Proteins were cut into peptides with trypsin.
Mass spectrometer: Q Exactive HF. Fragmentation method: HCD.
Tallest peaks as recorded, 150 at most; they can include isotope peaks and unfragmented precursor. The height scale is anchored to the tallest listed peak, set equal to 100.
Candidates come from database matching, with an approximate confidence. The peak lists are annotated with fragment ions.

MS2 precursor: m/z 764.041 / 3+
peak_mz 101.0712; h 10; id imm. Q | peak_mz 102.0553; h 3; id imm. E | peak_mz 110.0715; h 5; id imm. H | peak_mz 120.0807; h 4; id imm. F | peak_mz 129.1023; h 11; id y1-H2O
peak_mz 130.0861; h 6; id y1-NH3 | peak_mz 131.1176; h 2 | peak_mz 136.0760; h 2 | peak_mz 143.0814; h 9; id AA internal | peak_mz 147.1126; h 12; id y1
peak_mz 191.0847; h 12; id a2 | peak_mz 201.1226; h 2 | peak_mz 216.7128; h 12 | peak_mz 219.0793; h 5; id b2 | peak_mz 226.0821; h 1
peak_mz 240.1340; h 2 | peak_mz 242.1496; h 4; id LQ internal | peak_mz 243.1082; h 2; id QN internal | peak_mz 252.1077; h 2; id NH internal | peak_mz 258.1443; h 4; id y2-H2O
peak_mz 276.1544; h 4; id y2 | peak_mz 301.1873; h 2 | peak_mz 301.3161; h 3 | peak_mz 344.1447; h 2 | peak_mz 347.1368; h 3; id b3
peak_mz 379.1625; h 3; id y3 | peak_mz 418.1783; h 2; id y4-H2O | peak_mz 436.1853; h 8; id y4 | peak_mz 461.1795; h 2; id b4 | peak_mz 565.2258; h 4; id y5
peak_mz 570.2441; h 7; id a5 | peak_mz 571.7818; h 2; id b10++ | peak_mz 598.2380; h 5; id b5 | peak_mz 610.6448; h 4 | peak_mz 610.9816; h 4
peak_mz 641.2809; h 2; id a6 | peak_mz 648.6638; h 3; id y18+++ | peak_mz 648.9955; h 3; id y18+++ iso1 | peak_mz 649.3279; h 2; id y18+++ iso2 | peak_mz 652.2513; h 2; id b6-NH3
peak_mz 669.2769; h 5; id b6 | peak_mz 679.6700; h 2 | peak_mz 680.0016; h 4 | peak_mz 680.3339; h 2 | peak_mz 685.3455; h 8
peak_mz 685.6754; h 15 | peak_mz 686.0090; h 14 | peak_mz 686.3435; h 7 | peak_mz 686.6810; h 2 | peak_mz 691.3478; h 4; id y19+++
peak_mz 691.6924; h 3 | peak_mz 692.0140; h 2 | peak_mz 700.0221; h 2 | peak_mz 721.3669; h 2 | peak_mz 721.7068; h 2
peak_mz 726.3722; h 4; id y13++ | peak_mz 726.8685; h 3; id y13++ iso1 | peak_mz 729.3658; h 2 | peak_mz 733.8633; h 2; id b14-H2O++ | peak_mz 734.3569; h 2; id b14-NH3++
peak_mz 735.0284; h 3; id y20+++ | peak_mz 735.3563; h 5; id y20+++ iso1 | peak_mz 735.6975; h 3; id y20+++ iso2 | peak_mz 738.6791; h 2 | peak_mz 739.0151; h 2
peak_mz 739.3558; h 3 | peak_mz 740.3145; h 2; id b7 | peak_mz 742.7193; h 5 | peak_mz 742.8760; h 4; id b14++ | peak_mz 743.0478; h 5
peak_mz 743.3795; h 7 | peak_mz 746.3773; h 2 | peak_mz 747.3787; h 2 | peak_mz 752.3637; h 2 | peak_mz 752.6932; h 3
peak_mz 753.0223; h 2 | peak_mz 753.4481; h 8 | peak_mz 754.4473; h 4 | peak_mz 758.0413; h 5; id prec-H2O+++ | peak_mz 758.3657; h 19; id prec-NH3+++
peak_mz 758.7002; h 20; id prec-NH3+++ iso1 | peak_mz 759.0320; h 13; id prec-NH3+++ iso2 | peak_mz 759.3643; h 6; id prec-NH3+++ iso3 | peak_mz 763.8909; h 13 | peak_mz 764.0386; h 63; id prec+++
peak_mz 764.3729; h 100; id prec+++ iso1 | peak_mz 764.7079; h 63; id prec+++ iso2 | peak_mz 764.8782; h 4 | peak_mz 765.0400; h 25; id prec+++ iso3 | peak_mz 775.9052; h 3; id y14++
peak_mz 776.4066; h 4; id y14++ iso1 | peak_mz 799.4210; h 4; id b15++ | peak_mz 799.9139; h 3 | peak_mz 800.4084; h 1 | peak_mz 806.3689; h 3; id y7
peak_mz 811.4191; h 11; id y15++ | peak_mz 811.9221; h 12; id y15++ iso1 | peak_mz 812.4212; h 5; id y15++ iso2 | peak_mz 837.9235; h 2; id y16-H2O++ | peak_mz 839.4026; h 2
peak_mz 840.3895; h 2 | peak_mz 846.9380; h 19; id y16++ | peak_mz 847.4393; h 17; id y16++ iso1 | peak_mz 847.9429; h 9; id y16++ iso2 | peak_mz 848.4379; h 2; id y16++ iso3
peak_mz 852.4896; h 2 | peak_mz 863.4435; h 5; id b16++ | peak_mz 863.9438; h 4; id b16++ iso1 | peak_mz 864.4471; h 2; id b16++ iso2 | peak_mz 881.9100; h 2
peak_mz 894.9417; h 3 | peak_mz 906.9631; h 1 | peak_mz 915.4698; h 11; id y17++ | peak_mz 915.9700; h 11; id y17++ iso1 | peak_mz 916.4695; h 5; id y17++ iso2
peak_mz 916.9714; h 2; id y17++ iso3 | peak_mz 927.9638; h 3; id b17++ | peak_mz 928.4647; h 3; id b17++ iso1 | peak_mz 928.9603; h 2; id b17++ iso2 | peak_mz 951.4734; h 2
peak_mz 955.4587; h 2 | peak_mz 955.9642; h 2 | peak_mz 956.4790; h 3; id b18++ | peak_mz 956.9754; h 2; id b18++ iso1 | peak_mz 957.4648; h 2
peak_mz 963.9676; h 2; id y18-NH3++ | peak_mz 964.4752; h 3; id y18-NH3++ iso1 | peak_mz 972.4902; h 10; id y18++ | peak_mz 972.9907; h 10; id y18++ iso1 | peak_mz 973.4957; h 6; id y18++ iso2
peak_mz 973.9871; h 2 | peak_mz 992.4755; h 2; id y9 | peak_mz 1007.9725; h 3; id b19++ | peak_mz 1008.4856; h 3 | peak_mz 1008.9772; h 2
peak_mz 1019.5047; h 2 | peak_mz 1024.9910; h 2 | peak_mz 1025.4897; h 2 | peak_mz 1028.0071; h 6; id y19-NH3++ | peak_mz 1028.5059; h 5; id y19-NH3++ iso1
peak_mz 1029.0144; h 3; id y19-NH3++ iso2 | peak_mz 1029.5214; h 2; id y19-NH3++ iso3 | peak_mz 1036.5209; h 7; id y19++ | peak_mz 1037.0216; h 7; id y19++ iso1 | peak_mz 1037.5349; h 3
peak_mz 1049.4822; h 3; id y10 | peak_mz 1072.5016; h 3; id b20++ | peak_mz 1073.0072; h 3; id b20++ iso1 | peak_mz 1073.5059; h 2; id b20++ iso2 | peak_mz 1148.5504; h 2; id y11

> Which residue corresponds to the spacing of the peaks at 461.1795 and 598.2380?
The gap amounts to 137.0585; the matching residue is histidine (H) at residue mass 137.0589.

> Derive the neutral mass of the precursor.
By the relation M = (m/z − 1.00728) × 3, M is 2289.101 Da.

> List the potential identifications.
SMQNHAAVFRVGSVLQEGCEK, 99%